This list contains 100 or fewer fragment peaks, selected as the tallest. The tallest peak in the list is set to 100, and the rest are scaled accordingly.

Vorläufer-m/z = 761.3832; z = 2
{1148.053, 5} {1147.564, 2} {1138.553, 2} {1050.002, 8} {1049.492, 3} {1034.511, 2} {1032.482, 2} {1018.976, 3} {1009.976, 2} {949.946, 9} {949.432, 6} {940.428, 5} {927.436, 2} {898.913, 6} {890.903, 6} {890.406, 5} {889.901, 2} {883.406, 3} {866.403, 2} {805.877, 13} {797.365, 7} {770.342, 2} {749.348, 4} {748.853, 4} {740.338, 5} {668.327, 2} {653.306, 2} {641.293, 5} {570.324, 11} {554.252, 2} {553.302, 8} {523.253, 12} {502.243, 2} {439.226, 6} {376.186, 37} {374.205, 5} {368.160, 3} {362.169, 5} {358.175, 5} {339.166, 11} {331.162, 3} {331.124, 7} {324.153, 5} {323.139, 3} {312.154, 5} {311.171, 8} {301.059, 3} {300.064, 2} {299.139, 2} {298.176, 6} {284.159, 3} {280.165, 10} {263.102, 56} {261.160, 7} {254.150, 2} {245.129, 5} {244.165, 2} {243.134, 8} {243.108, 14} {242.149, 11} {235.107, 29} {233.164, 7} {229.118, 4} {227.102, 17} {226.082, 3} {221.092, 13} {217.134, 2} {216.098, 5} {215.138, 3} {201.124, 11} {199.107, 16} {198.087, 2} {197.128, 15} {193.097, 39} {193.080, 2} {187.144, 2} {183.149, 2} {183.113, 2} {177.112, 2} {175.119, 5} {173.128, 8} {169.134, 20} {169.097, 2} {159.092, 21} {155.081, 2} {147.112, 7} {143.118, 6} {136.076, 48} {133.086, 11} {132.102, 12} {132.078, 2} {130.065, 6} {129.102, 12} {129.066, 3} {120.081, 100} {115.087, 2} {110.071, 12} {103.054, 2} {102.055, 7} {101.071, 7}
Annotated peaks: 132.102 [y1 +L], 374.205 [y3 +NQ], 570.324 [y5 +PV], 263.102 [b2 +DF], 376.186 [b3 +L], 523.253 [b4 +F], 1049.492 [b9], 242.149 [y2-18], 243.134 [y2-17], 553.302 [y5-17], 668.327 [y6-17], 358.175 [b3-18], 235.107 [a2], 311.171 [int. PVN], 312.154 [int. DPV], 331.124 [int. SQD], 101.071 [immonium Q], 120.081 [immonium F]
Ranking:
- DFLFVSQDPVNQL | high, 99%
Elemental formula: C70H104N16O22; Precursor error: +0.5 ppm; Matched intensity: 38%; Protein match: acetyl-CoA C-acyltransferase (Mtpbeta, O77466); Location: 330-342; Protein's organism: Drosophila melanogaster; Peptide ends: one end was not made by the enzyme

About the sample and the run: The analysed material came from Drosophila melanogaster. Digestion was done with trypsin. Measured on Q Exactive (HCD).